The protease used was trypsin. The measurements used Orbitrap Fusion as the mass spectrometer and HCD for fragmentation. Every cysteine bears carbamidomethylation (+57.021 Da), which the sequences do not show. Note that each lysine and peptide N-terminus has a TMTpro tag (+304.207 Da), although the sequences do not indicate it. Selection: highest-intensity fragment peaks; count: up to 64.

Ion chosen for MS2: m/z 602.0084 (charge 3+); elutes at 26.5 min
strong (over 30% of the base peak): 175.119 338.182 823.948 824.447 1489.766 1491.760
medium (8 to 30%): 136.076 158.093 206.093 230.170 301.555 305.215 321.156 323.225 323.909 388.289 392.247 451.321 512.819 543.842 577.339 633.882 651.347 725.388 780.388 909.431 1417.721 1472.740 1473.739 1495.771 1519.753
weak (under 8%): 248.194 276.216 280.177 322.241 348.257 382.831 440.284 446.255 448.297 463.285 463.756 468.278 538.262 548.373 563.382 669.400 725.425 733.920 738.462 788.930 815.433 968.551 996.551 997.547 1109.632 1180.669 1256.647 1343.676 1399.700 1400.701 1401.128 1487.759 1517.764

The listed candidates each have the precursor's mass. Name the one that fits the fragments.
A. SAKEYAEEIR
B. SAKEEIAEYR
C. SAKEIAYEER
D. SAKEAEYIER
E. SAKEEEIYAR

B; SAKEEIAEYR. Counting the matched b and y ions gives 7 for A, 14 for B, 7 for C, 7 for D and 9 for E.

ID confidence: 0.99
Peak labels: 136.076 -> imm Y, 158.093 -> y1-17, 175.119 -> y1, 305.215 -> intact tag, 321.156 -> y2-17, 338.182 -> y2, 392.247 -> b1, 448.297 -> b3(2+), 463.285 -> b2, 512.819 -> b4(2+), 538.262 -> y4, 577.339 -> b5(2+), 633.882 -> b6(2+), 651.347 -> y5, 669.400 -> b7(2+), 733.920 -> b8(2+), 780.388 -> y6, 909.431 -> y7